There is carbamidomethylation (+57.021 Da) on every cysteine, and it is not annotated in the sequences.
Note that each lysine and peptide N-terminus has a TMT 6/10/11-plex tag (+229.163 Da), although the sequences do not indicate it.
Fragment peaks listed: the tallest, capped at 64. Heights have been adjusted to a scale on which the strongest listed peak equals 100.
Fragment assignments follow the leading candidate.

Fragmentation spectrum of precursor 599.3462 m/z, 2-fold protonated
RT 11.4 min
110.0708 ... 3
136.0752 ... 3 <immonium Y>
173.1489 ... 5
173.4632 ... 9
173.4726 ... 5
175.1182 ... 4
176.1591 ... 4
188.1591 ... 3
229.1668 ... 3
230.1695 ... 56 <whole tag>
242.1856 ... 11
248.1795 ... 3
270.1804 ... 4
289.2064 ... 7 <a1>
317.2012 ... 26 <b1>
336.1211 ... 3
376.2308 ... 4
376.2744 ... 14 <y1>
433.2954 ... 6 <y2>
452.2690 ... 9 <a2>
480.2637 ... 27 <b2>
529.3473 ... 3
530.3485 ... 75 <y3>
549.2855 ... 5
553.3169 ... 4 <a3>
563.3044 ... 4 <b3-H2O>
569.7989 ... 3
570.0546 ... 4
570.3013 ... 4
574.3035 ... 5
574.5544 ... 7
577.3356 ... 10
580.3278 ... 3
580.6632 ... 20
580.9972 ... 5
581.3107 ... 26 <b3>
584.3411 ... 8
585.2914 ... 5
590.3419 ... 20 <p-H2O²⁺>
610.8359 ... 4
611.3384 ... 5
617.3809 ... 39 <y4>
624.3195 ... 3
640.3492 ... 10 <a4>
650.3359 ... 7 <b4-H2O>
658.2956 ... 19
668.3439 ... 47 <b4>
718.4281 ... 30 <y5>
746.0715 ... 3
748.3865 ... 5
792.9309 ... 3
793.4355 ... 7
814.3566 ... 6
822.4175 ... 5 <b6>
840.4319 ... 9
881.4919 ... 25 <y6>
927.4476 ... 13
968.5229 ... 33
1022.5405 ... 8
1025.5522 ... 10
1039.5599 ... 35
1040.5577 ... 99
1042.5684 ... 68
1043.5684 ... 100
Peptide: SYTSPGK - 99%
Modifications: only the fixed ones
Share of listed intensity explained: 44%
Protein: Phosphotransferase (CTHT_0014980, G0S1V6)
Species: Chaetomium thermophilum
Residues whose order the peaks leave open: none

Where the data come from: Sample species: Thermochaetoides thermophila. Sample conditions: strain: CGMCC 3.17990; material: mycelium; medium: CCM medium; time: 3 days growth; temperature: 30, 50 and 55 °C mixed in one TMT set; fraction: 12. The peptides come from proteins digested with trypsin. Fragment spectra were generated by HCD and measured on Q Exactive Plus.